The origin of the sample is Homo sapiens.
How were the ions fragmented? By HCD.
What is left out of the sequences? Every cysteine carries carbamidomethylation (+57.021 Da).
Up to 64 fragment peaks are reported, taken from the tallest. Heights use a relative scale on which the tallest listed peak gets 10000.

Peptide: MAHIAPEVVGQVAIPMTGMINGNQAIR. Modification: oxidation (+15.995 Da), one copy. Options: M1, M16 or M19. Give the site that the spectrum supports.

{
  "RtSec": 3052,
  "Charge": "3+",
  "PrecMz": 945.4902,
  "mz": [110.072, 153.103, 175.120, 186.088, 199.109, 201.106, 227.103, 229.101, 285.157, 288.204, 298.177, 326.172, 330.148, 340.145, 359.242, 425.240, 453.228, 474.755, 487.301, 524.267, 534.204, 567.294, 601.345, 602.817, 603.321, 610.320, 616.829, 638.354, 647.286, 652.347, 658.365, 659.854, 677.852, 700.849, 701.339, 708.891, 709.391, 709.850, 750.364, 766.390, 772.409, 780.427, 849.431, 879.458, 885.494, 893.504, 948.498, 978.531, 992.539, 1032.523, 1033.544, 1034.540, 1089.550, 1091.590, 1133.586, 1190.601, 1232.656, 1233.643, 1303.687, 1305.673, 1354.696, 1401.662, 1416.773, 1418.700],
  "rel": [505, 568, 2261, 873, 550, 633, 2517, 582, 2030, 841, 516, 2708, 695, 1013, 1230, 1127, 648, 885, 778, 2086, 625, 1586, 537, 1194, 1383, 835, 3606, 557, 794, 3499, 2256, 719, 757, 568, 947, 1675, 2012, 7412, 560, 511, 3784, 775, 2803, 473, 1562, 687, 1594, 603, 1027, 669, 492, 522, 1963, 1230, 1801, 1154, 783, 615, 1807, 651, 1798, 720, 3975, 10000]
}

The site is M19, that is, MAHIAPEVVGQVAIPMTGM(ox)INGNQAIR. For y9 at 1032.523, y10 at 1089.550 and y11 at 1190.601, M19 gives a match and placement on M16 gives none. The ions y13 2+ at 709.850, b14 at 1416.773 and y13 at 1418.700 fit M19 and not M1.

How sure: 99%
Fragment annotation: 1418.700 (y13), 709.850 (y13 2+), 1416.773 (b14), 772.409 (y7), 616.829 (b12 2+), 652.347 (b13 2+), 849.431 (b8), 326.172 (int. PEV), 227.103 (int. PE), 175.120 (y1), 658.365 (y6), 524.267 (b5), 285.157 (int. VGQ), 709.391 (b14 2+ isotope), 1089.550 (y10), 1303.687 (b13), 1133.586 (b11), 1354.696 (y13-CH4SO), 708.891 (b14 2+), 948.498 (b9), 567.294 (b11 2+), 885.494 (y8), 359.242 (y3), 1190.601 (y11), 425.240 (int. PEVV), 340.145 (b3), 701.339 (y13-NH3 2+), 474.755 (b9 2+), 186.088 (int. GQ), 288.204 (y2), 610.320 (int. PEVVGQ), 1232.656 (b12), 487.301 (y4), 677.852 (y13-CH4SO 2+), 1401.662 (y13-NH3), 330.148 (int. PMT), 1032.523 (y9), 453.228 (b4), 201.106 (int. PM-CO), 534.204 (int. PMTGM(ox)), 229.101 (int. PM), 700.849 (y13-H2O 2+), 750.364 (b7), 199.109 (int. PE-CO), 601.345 (y5), 1034.540 (y20-NH3 2+), 766.390 (y14 2+), 110.072 (H immonium)